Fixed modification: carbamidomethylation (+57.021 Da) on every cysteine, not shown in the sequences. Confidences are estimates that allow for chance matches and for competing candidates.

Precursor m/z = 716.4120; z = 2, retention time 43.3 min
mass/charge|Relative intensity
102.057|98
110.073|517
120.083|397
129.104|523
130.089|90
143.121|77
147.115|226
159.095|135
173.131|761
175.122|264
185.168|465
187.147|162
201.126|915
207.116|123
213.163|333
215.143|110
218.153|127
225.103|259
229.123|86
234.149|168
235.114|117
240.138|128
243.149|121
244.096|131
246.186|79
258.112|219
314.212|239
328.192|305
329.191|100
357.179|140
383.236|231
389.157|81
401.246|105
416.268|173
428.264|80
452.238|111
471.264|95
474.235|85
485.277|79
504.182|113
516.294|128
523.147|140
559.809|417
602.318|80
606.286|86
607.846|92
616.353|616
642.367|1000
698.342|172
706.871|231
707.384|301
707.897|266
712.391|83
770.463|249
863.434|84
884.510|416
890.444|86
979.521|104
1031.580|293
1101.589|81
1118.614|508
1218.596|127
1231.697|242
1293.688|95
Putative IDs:
  SILSFNKPEGAIR (0.99)
PTMs: none; Formula: C64H106N18O19; Monoisotopic mass: 1430.7882 Da; Backbone bonds with an ion: 8 of 12; Specificity: one end was not made by the enzyme
What each peak is: 175.122 [y1], 416.268 [y4], 642.367 [y6], 770.463 [y7], 884.510 [y8], 1031.580 [y9], 516.294 [y9(2+)], 1118.614 [y10], 559.809 [y10(2+)], 1231.697 [y11], 616.353 [y11(2+)], 201.126 [b2], 314.212 [b3], 401.246 [b4], 1101.589 [y10-17], 383.236 [b4-18], 173.131 [a2], 707.897 [parent-17(2+)], 243.149 [int(NK)], 258.112 [int(EGA)], 102.057 [immonium E], 120.083 [immonium F]

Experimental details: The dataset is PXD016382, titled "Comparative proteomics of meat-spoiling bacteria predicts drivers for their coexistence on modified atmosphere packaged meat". Sample details: material: bacterial cells; medium: meat simulation medium; time: exponential growth phase. The protein sample was treated with trypsin for digestion. The peptide ions were fragmented by HCD; the mass spectrometer was Q Exactive HF-X.